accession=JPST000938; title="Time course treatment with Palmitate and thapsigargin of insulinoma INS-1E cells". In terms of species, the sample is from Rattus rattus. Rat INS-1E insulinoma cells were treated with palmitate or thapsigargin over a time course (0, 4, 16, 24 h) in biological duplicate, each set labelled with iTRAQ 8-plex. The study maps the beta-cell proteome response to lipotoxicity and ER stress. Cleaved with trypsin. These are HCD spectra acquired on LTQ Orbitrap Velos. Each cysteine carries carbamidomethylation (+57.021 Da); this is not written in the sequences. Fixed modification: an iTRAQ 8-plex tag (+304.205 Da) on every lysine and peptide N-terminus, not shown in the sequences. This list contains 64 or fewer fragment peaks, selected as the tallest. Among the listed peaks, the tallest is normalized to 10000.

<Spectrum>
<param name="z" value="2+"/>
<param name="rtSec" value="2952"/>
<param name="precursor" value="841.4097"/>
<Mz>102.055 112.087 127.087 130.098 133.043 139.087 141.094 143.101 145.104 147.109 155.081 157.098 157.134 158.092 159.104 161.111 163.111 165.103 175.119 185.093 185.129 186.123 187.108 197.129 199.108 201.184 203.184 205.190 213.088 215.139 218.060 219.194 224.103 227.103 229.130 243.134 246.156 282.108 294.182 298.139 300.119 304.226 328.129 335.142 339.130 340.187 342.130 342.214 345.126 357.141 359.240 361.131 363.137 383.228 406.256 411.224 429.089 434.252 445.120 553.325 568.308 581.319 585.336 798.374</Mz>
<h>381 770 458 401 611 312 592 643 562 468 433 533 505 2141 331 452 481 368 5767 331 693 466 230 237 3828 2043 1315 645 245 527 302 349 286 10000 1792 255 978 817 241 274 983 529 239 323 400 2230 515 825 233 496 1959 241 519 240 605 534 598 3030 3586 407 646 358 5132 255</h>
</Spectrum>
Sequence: EFCGPSDPEIAR
Probability correct: 99%
Mods: only the fixed ones; Calculated monoisotopic mass: 1680.8084 Da; Mass error: -2.1 ppm; Explained intensity: 47%; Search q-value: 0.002; Protein match: Nucleoside diphosphate kinase homolog 7 (Nme7, Q9QXL7); Location: 342-353; Residues the ladder does not order: C3-G4, P5-D7, P8-E9
Peaks accounted for: 175.119 y1+ | 246.156 y2+ | 359.240 y3+ | 585.336 y5+ | 434.252 b1+ | 581.319 b2+ | 798.374 b4+ | 158.092 y1-NH3+ | 229.130 y2-NH3+ | 342.214 y3-NH3+ | 568.308 y5-NH3+ | 406.256 a1+ | 553.325 a2+ | 282.108 PSD-H2O internal | 300.119 PSD internal | 340.187 PEI internal | 342.130 DPE internal | 357.141 GPSD internal | 411.224 PEIA internal | 102.055 immonium E | 112.087 immonium R-NH3 | 133.043 immonium C(cam)